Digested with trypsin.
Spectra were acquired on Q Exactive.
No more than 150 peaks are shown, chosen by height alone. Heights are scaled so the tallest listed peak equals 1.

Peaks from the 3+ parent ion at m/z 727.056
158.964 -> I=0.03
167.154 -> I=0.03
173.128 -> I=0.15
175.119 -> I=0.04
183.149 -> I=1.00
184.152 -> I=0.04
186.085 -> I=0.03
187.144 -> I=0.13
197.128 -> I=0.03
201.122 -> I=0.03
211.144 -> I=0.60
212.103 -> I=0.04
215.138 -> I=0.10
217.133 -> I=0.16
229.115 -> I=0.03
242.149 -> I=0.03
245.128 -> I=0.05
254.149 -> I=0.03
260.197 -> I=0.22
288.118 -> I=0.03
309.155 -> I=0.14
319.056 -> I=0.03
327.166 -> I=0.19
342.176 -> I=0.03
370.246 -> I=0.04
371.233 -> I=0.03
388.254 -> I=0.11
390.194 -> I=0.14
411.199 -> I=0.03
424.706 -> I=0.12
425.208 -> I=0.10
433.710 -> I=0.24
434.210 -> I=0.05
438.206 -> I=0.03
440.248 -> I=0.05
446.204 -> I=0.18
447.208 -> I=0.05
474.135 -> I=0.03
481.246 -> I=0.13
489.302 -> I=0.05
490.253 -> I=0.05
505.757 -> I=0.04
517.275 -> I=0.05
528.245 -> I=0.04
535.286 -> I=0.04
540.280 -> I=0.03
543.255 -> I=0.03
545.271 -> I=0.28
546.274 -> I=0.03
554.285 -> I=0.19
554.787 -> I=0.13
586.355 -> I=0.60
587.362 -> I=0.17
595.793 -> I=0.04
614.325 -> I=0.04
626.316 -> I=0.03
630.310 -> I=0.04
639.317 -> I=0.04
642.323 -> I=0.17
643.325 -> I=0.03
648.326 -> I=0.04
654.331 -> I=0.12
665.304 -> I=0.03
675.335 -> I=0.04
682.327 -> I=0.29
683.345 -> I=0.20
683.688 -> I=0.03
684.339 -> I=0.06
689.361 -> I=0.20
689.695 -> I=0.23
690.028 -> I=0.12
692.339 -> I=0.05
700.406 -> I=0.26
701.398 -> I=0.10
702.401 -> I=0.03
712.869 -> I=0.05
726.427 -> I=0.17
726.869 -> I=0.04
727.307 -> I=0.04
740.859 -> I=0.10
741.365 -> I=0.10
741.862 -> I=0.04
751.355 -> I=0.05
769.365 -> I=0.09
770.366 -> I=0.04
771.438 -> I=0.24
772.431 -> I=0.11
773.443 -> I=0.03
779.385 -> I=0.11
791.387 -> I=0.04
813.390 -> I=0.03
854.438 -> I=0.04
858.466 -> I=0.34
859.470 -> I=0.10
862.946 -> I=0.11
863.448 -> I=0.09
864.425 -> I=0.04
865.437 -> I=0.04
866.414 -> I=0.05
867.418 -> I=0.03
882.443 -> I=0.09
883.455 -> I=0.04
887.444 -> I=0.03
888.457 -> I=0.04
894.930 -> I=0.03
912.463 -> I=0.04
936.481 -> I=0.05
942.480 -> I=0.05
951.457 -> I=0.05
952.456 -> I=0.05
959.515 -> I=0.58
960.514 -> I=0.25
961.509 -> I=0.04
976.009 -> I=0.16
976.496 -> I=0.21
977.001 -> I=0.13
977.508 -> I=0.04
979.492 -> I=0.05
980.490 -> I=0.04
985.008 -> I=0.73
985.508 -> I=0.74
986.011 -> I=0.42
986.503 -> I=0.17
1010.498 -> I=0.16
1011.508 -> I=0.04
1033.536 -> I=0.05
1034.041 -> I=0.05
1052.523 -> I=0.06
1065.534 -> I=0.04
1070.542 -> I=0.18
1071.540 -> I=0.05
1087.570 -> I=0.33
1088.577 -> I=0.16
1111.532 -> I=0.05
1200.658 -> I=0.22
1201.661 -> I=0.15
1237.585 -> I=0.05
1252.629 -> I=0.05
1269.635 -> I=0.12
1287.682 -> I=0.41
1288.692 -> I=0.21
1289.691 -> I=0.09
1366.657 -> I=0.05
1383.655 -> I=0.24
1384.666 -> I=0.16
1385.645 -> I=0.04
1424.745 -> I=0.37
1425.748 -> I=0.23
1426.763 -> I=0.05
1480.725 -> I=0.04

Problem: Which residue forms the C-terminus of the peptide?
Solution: Lysine, symbol K.

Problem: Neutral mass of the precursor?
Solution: Multiplying (m/z − 1.00728) by 3 gives a neutral mass of 2178.146 Da.

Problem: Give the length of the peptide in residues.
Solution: 20 residues long.

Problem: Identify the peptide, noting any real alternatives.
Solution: LPPFSNVHSLQTSANPTQIK (confidence 0.99)

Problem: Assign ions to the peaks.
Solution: 260.197: y2, 388.254: y3, 489.302: y4, 586.355: y5, 771.438: y7, 858.466: y8, 959.515: y9, 1087.570: y10, 1200.658: y11, 1287.682: y12, 1424.745: y13, 862.946: y16(2+), 936.481: y17(2+), 985.008: y18(2+), 1033.536: y19(2+), 689.361: y19(3+), 211.144: b2, 979.492: b9, 490.253: b9(2+), 370.246: y3-18, 942.480: y9-17, 1070.542: y10-17, 535.286: y10-18(2+), 854.438: y16-17(2+), 976.009: y18-18(2+), 976.496: y18-17(2+), 639.317: b6-17, 481.246: b9-18(2+), 887.444: b17-18(2+), 183.149: a2, 173.128: int. SL-28, 186.085: int. AN, 201.122: int. SL, 212.103: int. NP, 217.133: int. PF-28, 242.149: int. LQ, 245.128: int. PF, 309.155: int. PTQ-18, 327.166: int. PTQ, 438.206: int. SNVH, 440.248: int. PTQI, 446.204: int. PFSN, 543.255: int. PPFSN, 545.271: int. PFSNV, 642.323: int. PPFSNV, 682.327: int. PFSNVH, 184.152: a2+i, 447.208: int. PFSN+i, 546.274: int. PFSNV+i, 587.362: y5+i, 643.325: int. PPFSNV+i, 689.695: y19(3+)+i, 690.028: y19(3+)+2i, 859.470: y8+i, 863.448: y16(2+)+i, 960.514: y9+i, 977.001: y18-17(2+)+i, 977.508: y18-17(2+)+2i, 980.490: b9+i, 985.508: y18(2+)+i, 986.011: y18(2+)+2i, 1034.041: y19(2+)+i, 1071.540: y10-17+i, 1088.577: y10+i, 1201.661: y11+i, 1288.692: y12+i, 1289.691: y12+2i, 1425.748: y13+i, 1426.763: y13+2i